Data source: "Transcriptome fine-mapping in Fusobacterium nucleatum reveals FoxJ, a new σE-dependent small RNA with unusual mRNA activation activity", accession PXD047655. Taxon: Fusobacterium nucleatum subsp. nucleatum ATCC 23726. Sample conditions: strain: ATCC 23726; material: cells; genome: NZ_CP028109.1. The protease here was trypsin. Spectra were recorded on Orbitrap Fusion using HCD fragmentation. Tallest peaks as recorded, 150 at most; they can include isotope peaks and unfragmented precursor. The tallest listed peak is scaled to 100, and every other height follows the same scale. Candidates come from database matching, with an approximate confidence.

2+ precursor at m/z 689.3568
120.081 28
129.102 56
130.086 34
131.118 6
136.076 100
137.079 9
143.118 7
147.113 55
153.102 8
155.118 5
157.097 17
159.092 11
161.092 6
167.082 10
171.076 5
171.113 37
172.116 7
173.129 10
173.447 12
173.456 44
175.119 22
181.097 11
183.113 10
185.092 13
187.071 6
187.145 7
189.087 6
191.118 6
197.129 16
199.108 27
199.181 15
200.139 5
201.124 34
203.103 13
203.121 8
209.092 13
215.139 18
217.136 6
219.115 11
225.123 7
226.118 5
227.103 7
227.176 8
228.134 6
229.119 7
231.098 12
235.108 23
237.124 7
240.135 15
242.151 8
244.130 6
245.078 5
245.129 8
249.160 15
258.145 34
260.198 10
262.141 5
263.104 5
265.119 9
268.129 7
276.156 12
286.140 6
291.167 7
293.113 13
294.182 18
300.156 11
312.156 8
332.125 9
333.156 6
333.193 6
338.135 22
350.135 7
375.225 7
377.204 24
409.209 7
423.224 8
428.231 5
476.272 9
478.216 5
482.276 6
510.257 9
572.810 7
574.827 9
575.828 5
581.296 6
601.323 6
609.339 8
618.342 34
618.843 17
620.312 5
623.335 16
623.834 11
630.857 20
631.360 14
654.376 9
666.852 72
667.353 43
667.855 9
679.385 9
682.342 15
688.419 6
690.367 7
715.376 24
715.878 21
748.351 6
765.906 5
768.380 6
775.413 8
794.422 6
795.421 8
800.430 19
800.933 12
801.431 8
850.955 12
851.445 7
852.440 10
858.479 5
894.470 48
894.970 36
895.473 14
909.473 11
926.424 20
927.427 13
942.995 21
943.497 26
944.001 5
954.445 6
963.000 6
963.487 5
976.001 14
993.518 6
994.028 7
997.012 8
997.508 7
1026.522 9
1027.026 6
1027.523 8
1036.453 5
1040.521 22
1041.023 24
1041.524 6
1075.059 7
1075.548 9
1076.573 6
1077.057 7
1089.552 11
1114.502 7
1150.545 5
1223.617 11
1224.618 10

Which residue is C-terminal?
Lysine, symbol K.

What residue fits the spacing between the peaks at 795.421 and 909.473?
Observed difference: 114.052. Matching residue: asparagine (N). Residue mass: 114.043.

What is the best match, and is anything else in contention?
EPEINITATDFK [very likely, 90%]

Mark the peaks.
120.081 is imm. F, 129.102 is y1-H2O+, 130.086 is y1-NH3+, 147.113 is y1+, 199.108 is a2+, 209.092 is b2-H2O+, 227.103 is b2+, 294.182 is y2+, 338.135 is b3-H2O+, 409.209 is y3+, 510.257 is y4+, 581.296 is y5+, 682.342 is y6+, 795.421 is y7+, 909.473 is y8+

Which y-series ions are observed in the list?
y1, y2, y3, y4, y5, y6, y7 and y8.